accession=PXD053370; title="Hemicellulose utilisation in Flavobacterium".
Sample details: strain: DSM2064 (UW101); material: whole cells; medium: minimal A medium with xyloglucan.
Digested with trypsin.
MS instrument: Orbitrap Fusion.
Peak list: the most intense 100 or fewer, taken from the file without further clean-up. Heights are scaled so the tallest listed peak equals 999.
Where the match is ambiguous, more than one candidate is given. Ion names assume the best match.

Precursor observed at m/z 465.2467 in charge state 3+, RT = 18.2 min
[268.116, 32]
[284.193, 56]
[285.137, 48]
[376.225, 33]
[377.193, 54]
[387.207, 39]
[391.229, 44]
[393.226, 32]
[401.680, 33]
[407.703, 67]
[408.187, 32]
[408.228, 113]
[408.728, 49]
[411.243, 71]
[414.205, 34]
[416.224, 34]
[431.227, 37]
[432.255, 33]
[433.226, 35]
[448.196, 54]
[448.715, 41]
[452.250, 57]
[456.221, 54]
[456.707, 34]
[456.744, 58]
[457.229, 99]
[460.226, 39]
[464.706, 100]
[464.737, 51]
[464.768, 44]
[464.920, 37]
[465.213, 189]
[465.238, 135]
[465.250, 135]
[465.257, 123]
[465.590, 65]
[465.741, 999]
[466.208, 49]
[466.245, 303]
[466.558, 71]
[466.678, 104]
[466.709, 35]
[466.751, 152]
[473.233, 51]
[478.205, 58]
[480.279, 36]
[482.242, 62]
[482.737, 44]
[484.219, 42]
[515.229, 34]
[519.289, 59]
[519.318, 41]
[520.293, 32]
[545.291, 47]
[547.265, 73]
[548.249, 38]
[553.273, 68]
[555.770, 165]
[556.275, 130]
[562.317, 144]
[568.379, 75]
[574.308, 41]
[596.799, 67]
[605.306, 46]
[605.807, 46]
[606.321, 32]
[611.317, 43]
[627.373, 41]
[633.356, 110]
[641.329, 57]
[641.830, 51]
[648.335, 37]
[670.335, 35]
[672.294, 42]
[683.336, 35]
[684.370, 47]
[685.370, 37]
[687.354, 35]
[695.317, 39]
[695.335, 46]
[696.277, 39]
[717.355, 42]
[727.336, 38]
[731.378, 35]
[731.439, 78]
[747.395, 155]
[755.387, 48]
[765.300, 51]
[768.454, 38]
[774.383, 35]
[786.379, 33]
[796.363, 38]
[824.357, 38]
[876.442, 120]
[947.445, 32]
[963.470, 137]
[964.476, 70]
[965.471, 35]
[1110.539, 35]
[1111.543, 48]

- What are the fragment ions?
  562.317 -> y5; 633.356 -> y6 +A; 747.395 -> y7 +N; 876.442 -> y8 +E; 963.470 -> y9 +S; 482.242 -> y9^2; 1110.539 -> y10 +F; 555.770 -> y10^2; 605.306 -> y11^2 +V; 284.193 -> b3 +IAV; 947.445 -> b9; 545.291 -> y5-NH3; 473.233 -> y9-H2O^2; 547.265 -> y10-NH3^2; 596.799 -> y11-NH3^2; 465.250 -> precursor^3; 556.275 -> y10^2+i; 605.807 -> y11^2+i; 964.476 -> y9+i; 1111.543 -> y10+i

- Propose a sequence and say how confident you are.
  IAVFSENADTAKK
Match probability: 99%
Also possible: none in contention

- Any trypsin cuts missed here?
  Total missed: 1 (after K12).

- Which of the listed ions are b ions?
  b3 and b9.

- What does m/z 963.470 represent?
  The peak at m/z 963.470 belongs to y9, i.e. the last 9 residues (SENADTAKK), charge 1+.